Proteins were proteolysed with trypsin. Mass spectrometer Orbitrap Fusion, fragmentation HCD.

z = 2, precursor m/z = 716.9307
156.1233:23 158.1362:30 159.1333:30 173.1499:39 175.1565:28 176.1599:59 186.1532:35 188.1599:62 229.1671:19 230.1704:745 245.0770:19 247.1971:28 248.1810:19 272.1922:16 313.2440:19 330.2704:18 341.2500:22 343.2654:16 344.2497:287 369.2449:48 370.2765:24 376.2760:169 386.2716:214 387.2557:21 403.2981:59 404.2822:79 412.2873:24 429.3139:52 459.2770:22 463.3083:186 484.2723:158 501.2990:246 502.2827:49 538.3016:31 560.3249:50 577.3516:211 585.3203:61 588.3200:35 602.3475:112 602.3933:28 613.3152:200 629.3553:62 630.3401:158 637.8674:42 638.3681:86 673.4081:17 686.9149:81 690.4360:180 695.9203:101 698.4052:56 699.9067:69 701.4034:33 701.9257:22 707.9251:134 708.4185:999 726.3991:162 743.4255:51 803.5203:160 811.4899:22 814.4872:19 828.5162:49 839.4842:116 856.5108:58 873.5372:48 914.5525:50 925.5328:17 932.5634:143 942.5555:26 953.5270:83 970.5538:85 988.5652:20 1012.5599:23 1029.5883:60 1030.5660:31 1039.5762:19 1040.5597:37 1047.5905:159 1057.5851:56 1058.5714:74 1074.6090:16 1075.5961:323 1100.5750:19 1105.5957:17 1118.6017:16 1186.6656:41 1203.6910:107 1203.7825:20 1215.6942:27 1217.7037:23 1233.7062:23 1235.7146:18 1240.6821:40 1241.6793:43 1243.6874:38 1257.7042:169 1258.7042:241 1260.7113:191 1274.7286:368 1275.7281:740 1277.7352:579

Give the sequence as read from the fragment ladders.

The precursor at m/z 716.9307 with charge 2+ has a neutral mass of 1431.847 Da.

y series from the C-terminal end, starting value H2O + H+ (19.018):
y1 376.2760: +357.2582 = K(+229.16)
y2 463.3083: +87.0323 = S
y3 577.3516: +114.0433 = N
y4 690.4360: +113.0844 = L/I
y5 803.5203: +113.0843 = L/I
y6 932.5634: +129.0431 = E
y7 1047.5905: +115.0271 = D
Delta (MH+ - last y): 385.26 = R with the terminal +229.16

Here is the b series, read from the N-terminus and starting from a proton (1.007):
b1 386.2716: +385.2643 = R with the terminal +229.16
b2 501.2990: +115.0274 = D
b3 630.3401: +129.0411 = E
b4 743.4255: +113.0854 = L/I
b5 856.5108: +113.0853 = L/I
b6 970.5538: +114.0430 = N
b7 1057.5851: +87.0313 = S
From the final b ion to the full peptide (MH+, water subtracted): 357.26 = K(+229.16)

Matched peptide: [TMT6plex]-RDEILNSK[TMT6plex]. Calculated mass: 1431.845 Da. Caveat: nothing in these steps tells L from I.

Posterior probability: 99%
Annotation: 376.2760 is y_1; 463.3083 is y_2; 577.3516 is y_3; 690.4360 is y_4; 803.5203 is y_5; 932.5634 is y_6; 1047.5905 is y_7; 386.2716 is b_1; 501.2990 is b_2; 630.3401 is b_3; 743.4255 is b_4; 856.5108 is b_5; 970.5538 is b_6; 1057.5851 is b_7; 560.3249 is y_3-NH3; 673.4081 is y_4-NH3; 914.5525 is y_6-H2O; 1029.5883 is y_7-H2O; 1030.5660 is y_7-NH3; 484.2723 is b_2-NH3; 613.3152 is b_3-NH3; 726.3991 is b_4-NH3; 839.4842 is b_5-NH3; 953.5270 is b_6-NH3; 1039.5762 is b_7-H2O; 1040.5597 is b_7-NH3; 602.3475 is a_3; 828.5162 is a_5; 942.5555 is a_6; 707.9251 is parent-H2O(2+); 708.4185 is parent-NH3(2+); 245.0770 is internal-DE; 230.1704 is intact tag